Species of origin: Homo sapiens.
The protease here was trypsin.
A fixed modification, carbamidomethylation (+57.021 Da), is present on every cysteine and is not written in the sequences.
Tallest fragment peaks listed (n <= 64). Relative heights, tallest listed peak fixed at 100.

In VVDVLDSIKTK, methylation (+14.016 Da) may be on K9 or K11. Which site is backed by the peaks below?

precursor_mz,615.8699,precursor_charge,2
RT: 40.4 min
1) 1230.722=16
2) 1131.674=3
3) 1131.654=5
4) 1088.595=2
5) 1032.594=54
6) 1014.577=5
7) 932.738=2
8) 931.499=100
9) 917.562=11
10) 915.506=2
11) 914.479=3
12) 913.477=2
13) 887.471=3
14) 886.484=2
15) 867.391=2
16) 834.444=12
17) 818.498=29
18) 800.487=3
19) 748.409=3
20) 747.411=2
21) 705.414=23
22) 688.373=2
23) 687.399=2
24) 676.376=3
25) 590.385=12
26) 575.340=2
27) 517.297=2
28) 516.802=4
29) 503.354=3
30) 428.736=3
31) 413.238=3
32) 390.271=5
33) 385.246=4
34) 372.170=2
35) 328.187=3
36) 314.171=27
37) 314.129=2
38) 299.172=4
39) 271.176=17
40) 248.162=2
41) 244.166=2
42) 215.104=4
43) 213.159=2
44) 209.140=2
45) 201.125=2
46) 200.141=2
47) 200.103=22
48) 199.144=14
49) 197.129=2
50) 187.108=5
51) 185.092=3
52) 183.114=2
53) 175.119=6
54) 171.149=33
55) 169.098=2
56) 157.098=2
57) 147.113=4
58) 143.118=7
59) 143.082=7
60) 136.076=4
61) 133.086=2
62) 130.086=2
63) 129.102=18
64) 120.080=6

The assignment to K9 agrees with y1 at 147.113 and y2 at 248.162, while the assignment to K11 does not. The site is K9, and the peptide is written VVDVLDSIK[Methyl]TK.

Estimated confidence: 0.90
Labelled peaks:
129.102  y1-H2O
130.086  y1-NH3
147.113  y1
171.149  a2
183.114  int. SI-H2O
187.108  int. VD-CO
199.144  b2
201.125  int. SI
213.159  int. VL
215.104  int. VD
244.166  int. K[Methyl]T
248.162  y2
314.171  b3
328.187  int. DVL
385.246  a4
390.271  y3
413.238  b4
503.354  y4
516.802  y9^2
590.385  y5
687.399  y6-H2O
705.414  y6
800.487  y7-H2O
818.498  y7
917.562  y8
1014.577  y9-H2O
1032.594  y9
1131.654  y10
1230.722  prec